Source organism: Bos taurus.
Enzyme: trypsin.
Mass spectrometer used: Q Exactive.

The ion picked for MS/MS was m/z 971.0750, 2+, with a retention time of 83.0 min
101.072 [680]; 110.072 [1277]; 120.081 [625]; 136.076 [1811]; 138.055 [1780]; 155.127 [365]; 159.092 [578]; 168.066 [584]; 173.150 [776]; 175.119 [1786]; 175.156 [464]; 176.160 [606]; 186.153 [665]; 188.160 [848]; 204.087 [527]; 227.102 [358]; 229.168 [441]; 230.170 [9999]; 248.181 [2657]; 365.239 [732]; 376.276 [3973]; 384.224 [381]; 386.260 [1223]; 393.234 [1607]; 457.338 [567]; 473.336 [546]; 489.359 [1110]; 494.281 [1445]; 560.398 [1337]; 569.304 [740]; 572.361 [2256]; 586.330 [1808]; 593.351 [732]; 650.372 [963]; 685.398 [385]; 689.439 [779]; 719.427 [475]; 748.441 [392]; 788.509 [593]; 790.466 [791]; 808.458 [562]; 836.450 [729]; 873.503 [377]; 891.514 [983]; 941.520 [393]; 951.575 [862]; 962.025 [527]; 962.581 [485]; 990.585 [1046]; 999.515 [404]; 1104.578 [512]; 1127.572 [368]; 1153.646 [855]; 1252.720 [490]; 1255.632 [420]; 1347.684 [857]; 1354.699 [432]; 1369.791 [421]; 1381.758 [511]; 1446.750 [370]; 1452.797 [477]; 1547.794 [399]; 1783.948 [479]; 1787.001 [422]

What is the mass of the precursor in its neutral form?
The neutral mass is 1940.135 Da, from (m/z − 1.00728) × 2.

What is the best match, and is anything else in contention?
VK[TMT6plex]DFATVYVEAIK[TMT6plex] 0.99

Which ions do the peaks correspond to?
* 120.081 = immonium F
* 136.076 = immonium Y
* 230.170 = tag ion
* 376.276 = y1
* 457.338 = b2
* 489.359 = y2
* 560.398 = y3
* 572.361 = b3
* 685.398 = y10^2
* 689.439 = y4
* 719.427 = b4
* 788.509 = y5
* 790.466 = b5
* 873.503 = b6-H2O
* 891.514 = b6
* 951.575 = y6
* 990.585 = b7
* 1153.646 = b8
* 1252.720 = b9
* 1369.791 = y10
* 1381.758 = b10
* 1452.797 = b11